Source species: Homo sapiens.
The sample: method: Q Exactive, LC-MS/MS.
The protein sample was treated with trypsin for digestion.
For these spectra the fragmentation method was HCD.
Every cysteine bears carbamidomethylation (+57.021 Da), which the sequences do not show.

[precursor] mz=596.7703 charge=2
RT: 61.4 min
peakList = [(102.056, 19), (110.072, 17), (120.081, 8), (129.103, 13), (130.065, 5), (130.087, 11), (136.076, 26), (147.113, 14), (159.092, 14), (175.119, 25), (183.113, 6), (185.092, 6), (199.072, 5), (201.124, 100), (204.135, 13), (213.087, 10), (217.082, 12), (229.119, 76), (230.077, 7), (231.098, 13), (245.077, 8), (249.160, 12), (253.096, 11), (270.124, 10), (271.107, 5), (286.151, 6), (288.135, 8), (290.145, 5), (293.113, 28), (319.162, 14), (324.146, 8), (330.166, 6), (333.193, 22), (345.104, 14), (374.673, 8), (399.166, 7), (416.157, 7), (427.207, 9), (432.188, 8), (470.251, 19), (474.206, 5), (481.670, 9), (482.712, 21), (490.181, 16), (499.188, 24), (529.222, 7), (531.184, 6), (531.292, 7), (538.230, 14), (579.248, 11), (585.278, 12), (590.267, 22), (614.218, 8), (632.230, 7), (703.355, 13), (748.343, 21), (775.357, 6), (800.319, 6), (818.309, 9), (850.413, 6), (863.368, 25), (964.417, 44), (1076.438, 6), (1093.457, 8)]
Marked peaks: y1+ +K = 147.11; y2+ +W = 333.19; y3+ +H = 470.25; y4+ +D = 585.28; y5+ +Y = 748.34; y5++ = 374.67; y6+ +N[+0.9840] = 863.37; y6++ = 432.19; y7+ +T = 964.42; y7++ = 482.71; y8+ +E = 1093.46; b2+ +VE = 229.12; b3+ +T = 330.17; y1-H2O+ = 129.10; y1-NH3+ = 130.09; y8-NH3+ = 1076.44; y8-H2O++ = 538.23; a2+ = 201.12; internal TN[+0.9840]-H2O = 199.07; internal ET-H2O = 213.09; internal TN[+0.9840] = 217.08; internal ET = 231.10; internal HW = 324.15; internal YDH = 416.16; internal N[+0.9840]YDH = 531.18; imm(E) = 102.06; imm(H) = 110.07; imm(Y) = 136.08; imm(W) = 159.09
First choice: VETN[+0.9840]YDHWK, firm
Explained intensity: 61%
Protein: N-acylethanolamine-hydrolyzing acid amidase (NAAA, Q02083)
Location: 284-292
Precursor neutral mass: 1191.526 Da
Order taken from the database: none